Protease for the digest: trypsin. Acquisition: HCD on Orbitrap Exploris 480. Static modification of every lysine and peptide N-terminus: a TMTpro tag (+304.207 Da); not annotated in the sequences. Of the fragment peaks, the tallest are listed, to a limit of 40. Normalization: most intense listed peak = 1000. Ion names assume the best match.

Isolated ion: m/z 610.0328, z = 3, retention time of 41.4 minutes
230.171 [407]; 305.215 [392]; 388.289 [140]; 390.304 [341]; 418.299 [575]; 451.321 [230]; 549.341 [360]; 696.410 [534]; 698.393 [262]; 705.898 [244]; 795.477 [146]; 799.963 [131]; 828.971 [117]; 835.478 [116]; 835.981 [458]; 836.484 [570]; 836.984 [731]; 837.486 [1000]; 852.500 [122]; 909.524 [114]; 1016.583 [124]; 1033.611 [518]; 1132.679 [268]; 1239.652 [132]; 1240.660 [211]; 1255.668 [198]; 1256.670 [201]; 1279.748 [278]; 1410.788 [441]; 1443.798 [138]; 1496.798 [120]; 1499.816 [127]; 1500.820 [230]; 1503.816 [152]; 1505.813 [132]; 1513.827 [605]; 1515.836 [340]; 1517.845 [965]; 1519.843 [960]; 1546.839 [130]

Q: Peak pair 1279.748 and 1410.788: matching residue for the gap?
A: The interval measures 131.040 and matches methionine (M), residue mass 131.040.

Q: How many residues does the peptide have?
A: 11 residues in total.

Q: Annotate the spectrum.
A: y_1+ +K 451.321 | y_7+ 1033.611 | y_8+ +V 1132.679 | y_9+ +F 1279.748 | y_10+ +M 1410.788 | y_10++ 705.898 | b_1+ +I 418.299 | b_2+ +M 549.341 | b_3+ +F 696.410 | b_4+ +V 795.477 | b_5+ +G 852.500 | b_6+ +G 909.524 | y_7-NH3+ 1016.583 | a_1+ 390.304 | intact tag 305.215

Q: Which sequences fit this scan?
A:
1. IMFVGGPNTRK (99%)

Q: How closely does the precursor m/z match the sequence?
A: Theory gives m/z 610.0301; the error is then +4.4 ppm.